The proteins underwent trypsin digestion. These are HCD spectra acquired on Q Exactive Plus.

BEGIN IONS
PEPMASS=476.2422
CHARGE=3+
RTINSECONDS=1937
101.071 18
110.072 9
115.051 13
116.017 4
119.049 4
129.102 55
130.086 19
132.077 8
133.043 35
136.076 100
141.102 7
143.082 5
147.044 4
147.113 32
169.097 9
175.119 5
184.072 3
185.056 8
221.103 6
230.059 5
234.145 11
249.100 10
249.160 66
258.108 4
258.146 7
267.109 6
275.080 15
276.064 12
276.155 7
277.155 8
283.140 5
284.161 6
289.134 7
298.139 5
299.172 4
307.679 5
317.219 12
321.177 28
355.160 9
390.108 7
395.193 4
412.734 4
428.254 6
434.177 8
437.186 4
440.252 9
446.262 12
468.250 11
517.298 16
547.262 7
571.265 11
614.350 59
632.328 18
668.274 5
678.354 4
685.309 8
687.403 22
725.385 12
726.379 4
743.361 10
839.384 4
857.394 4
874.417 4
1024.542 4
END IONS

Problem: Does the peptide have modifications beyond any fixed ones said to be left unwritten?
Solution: Yes, it has carbamidomethylation on C3.

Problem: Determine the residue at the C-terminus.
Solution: That is lysine (K).

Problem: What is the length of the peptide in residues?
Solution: 14 residues.

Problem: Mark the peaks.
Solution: 147.113 -> y1 +K, 317.219 -> y3 +GL, 446.262 -> y4 +E, 517.298 -> y5 +A, 614.350 -> y6 +P, 307.679 -> y6^2, 1024.542 -> y10, 115.051 -> b2 +GG, 275.080 -> b3 +C(+57.02), 571.265 -> b6 +KPA, 685.309 -> b7 +N, 129.102 -> y1-H2O, 130.086 -> y1-NH3, 428.254 -> y4-H2O, 725.385 -> y7-NH3, 258.108 -> internal-AEG, 283.140 -> internal-PAN, 298.139 -> internal-PAE, 355.160 -> internal-PAEG, 101.071 -> imm. Q, 133.043 -> imm. C(cam)

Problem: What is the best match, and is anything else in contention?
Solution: GGC(+57.02)KPANQPAEGLK
Assignment confidence: confident

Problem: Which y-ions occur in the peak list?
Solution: y1, y3, y4, y5, y6 and y10.

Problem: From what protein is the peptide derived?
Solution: G protein-regulated inducer of neurite outgrowth 3 (Gprin3, Q8BWS5), residues 400 to 413.